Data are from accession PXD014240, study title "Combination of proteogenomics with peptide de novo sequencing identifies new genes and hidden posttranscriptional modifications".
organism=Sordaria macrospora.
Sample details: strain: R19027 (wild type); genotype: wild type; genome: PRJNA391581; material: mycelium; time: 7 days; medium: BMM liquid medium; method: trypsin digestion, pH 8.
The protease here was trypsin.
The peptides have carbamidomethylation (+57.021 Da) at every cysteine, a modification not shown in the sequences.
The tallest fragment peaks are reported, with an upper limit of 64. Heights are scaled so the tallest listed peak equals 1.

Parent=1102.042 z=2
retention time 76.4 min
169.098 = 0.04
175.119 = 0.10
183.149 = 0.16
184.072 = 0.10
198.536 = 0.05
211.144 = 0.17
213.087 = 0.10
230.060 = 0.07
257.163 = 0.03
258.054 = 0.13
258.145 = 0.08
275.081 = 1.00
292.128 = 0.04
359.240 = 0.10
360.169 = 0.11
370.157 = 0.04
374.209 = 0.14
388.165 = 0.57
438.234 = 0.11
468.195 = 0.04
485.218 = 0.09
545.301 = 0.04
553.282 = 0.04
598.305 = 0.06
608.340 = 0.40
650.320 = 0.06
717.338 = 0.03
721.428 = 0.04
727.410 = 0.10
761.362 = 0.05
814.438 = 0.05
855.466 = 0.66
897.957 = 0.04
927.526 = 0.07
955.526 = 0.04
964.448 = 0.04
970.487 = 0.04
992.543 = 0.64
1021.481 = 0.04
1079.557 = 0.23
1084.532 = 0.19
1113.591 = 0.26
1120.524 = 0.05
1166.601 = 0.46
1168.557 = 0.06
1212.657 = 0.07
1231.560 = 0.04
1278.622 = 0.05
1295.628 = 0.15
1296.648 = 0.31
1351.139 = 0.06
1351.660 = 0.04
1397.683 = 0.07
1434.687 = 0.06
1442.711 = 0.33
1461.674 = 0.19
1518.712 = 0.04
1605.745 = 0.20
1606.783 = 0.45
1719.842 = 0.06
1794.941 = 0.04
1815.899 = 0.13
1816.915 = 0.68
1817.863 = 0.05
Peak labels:
* 438.234 = y(3) +YQK
* 608.340 = y(5) +GL
* 721.428 = y(6) +I
* 992.543 = y(9) +PSS
* 1079.557 = y(10) +S
* 1166.601 = y(11) +S
* 1295.628 = y(12) +E
* 1442.711 = y(13) +F
* 1815.899 = y(16) +PIY
* 275.081 = b(2) +CN
* 388.165 = b(3) +L
* 485.218 = b(4) +P
* 598.305 = b(5) +I
* 761.362 = b(6) +Y
* 257.163 = y(2)-18
* 258.145 = y(2)-17
* 1278.622 = y(12)-17
* 258.054 = b(2)-17
* 370.157 = b(3)-18
* 468.195 = b(4)-17
* 360.169 = a(3)
* 183.149 = int. LP-28
* 211.144 = int. LP
* 292.128 = int. YQ
* 374.209 = int. PIY
* 650.320 = int. PIYFE
Candidate sequences: {"CNLPIYFESSPSSIGLYQK": 0.99}
Formula: C100H151N23O31S
Intensity explained: 53%
Observed mass: 2202.069 Da
Residues whose order the peaks leave open: C1-N2, P11-S13, G15-L16, Y17-K19